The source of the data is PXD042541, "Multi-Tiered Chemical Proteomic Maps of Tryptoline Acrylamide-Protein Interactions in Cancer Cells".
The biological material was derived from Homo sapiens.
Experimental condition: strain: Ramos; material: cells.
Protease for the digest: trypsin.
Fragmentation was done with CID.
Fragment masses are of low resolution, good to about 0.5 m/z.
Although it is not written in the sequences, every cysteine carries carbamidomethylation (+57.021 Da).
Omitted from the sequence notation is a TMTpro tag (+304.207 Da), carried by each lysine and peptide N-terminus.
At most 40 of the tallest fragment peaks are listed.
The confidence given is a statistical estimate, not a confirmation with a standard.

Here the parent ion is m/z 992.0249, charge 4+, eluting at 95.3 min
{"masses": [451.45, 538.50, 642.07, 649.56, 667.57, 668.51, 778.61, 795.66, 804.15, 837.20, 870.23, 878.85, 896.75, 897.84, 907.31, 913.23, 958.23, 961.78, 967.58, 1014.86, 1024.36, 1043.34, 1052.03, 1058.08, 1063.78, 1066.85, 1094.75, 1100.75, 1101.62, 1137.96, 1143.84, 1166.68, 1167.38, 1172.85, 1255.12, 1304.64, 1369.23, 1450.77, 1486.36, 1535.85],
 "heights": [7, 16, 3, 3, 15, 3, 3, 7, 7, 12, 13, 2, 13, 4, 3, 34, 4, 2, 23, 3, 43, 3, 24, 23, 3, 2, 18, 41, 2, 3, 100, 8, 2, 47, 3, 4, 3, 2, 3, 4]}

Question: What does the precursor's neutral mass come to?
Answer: Take the m/z, subtract 1.00728, multiply what remains by 4, and you get 3964.070 Da.

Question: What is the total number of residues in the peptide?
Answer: The peptide has 27 residues.

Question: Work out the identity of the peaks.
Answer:
| m/z | ion |
|---|---|
| 451.45 | y1 +K |
| 538.50 | y2 +S |
| 667.57 | y3 +E |
| 795.66 | y4 +Q |
| 896.75 | y5 +T |
| 1066.85 | y7 +AV |
| 642.07 | b6++ |
| 837.20 | b17+++ |
| 913.23 | b19+++ +VE |
| 967.58 | b20+++ +Y |
| 1024.36 | b22+++ +AV |
| 649.56 | y3-H2O |
| 778.61 | y4-NH3 |
| 870.23 | y13-H2O++ or b18+++ |
| 1052.03 | b23-H2O+++ or b23-NH3+++ |
| 668.51 | y3 isotope |
| 897.84 | y5 isotope |

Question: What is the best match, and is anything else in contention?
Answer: EPGKFDLVYHNENGAEVVEYAVTQESK [very strong, 99%]

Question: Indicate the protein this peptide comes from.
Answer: Coilin (COIL, P38432), residues 523 to 549.

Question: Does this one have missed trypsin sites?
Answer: 1, after K4.

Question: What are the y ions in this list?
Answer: y1, y2, y3, y4, y5 and y7.